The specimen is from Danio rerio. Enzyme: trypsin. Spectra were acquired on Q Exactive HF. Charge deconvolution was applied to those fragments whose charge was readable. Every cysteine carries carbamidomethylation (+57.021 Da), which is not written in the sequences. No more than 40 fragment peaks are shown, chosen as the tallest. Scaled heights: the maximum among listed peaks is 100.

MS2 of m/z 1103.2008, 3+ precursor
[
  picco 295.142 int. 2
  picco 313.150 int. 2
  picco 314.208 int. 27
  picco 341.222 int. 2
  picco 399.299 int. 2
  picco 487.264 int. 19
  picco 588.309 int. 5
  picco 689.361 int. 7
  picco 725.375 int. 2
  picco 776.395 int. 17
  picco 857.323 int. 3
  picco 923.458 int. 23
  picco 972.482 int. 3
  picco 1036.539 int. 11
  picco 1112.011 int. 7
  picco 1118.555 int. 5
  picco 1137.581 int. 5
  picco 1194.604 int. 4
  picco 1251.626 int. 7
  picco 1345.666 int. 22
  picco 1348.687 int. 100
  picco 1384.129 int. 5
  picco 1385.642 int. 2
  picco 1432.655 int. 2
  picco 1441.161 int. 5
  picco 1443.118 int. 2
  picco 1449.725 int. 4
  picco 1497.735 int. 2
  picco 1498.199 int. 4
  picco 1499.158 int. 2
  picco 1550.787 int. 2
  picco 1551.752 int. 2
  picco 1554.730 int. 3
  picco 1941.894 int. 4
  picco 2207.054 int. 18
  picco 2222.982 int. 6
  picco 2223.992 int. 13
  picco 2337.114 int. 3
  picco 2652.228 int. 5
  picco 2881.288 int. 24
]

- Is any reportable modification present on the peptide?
  No, there is none to report.

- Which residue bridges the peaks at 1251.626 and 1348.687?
  They sit 97.061 apart, and that matches proline (P) (residue mass 97.053).

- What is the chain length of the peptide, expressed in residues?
  The peptide is 31 residues long.

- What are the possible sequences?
  TVLINDSTQLPHDYCTTPGGTLFSTTPGGTR (0.99)

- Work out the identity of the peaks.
  internal TPGG at 313.150, b3 at 314.208, y5 at 487.264, y6 at 588.309, y7 at 689.361, y15++ at 725.375, y8 at 776.395, y9 at 923.458, b9 at 972.482, y10 at 1036.539, y21++ at 1112.011, y11 at 1137.581, y12 at 1194.604, y13 at 1251.626, y14 at 1348.687, y26++ at 1384.129, y27-NH3++ at 1432.655, y27++ at 1441.161, y15 at 1449.725, y16 at 1550.787, b17-H2O at 1941.894, y21 at 2222.982, y21 13C at 2223.992, y25 at 2652.228, y27 at 2881.288